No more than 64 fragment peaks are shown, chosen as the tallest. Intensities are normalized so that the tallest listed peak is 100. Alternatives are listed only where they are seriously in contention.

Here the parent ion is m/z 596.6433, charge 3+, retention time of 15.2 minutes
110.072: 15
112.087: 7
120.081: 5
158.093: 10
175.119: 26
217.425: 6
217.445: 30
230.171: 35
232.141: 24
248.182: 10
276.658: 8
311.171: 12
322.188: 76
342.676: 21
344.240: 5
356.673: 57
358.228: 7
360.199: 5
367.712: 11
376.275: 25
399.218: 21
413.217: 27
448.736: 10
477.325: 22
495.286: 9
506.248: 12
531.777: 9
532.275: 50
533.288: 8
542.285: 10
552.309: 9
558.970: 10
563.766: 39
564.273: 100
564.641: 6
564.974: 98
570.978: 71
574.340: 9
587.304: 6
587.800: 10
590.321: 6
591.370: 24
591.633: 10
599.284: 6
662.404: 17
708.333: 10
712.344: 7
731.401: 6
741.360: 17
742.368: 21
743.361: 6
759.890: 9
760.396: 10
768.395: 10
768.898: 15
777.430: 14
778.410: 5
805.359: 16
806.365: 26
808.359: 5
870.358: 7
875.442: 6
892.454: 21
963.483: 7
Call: (+229.16)-QHGC(+57.02)LAN(+0.98)DANTK(+229.16)
ID confidence: high, 99%
Modifications: a TMT 6/10/11-plex tag on the N-terminus, carbamidomethylation on C4, deamidation on N7 and a TMT 6/10/11-plex tag on K12; Calculated monoisotopic mass: 1786.9038 Da; Matched intensity: 33%; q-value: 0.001; Observed mass: 1786.908 Da; Residues whose order the peaks leave open: none
Identified fragments:
| m/z | ion |
|---|---|
| 356.67 | b4++ |
| 563.77 | b8++ |
| 230.17 | tag ion |
| 413.22 | b5++ |
| 376.28 | y1 |
| 591.37 | y3 |
| 477.33 | y2 |
| 892.45 | y6 |
| 662.40 | y4 |
| 110.07 | immonium H |
| 777.43 | y5 |
| 506.25 | b7++ |
| 760.40 | y5-NH3 |
| 448.74 | b6++ |
| 552.31 | b3 |
| 495.29 | b2 |
| 574.34 | y3-NH3 |
| 276.66 | b3++ |
| 712.34 | b4 |
| 358.23 | b1 |
| 963.48 | y7 |
| 875.44 | y6-NH3 |
| 599.28 | b9++ |

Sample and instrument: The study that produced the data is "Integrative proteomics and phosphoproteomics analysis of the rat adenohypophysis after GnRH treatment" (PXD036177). Biological source: Rattus norvegicus. Sample conditions: material: adenohypophysis; multiplexed conditions: negative control and GnRH (gonadorelin) treated. Cleavage enzyme: trypsin. The instrument was Q Exactive HF, and the fragmentation method was HCD.